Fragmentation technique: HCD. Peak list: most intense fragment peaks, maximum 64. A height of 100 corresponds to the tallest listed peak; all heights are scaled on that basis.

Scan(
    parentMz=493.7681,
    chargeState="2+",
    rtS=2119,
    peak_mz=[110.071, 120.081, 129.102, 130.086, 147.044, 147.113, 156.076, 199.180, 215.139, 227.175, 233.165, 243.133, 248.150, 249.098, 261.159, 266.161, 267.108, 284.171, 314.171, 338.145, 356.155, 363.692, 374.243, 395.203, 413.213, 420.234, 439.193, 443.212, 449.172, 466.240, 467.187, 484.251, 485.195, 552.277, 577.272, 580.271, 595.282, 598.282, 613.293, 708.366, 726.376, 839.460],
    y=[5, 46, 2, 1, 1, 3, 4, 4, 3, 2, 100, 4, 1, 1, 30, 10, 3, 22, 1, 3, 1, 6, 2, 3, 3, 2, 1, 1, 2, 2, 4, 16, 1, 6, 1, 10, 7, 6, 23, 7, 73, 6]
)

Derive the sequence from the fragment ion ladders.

Precursor neutral mass is 985.522 Da (m/z 493.7681, charge state 2+).

Take water plus a proton (19.018) as the start and read the y series from the C-terminus:
y1 147.113: +128.095 = K
y2 284.171: +137.058 = H
y3 413.213: +129.042 = E
y4 484.251: +71.038 = A
y5 613.293: +129.042 = E
y6 726.376: +113.083 = L/I
y7 839.460: +113.084 = L/I
Taking the last y ion from MH+ leaves 147.07 = F

Start at 1.007 (a proton) and follow the b series from the N-terminus:
b2 261.159: +260.152 = tentatively F + L/I, order unknown
b3 374.243: +113.084 = L/I

The matching peptide is FIIEAEHK; 985.523 Da is its calculated mass. Note that the steps do not separate L from I.

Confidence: 0.99
Assignments:
110.07 → imm H
120.08 → imm F
129.10 → y1-H2O
130.09 → y1-NH3
147.11 → y1
199.18 → II-CO internal
215.14 → IE-CO internal
227.18 → II internal
233.17 → a2
243.13 → IE internal
249.10 → EH-H2O internal
261.16 → b2
266.16 → y2-H2O
267.11 → EH internal
284.17 → y2
314.17 → IEA internal
338.15 → AEH internal
363.69 → y6(2+)
374.24 → b3
395.20 → y3-H2O
413.21 → y3
420.23 → y7(2+)
443.21 → IEAE internal
466.24 → y4-H2O
467.19 → EAEH internal
484.25 → y4
595.28 → y5-H2O
613.29 → y5
708.37 → y6-H2O
726.38 → y6
839.46 → y7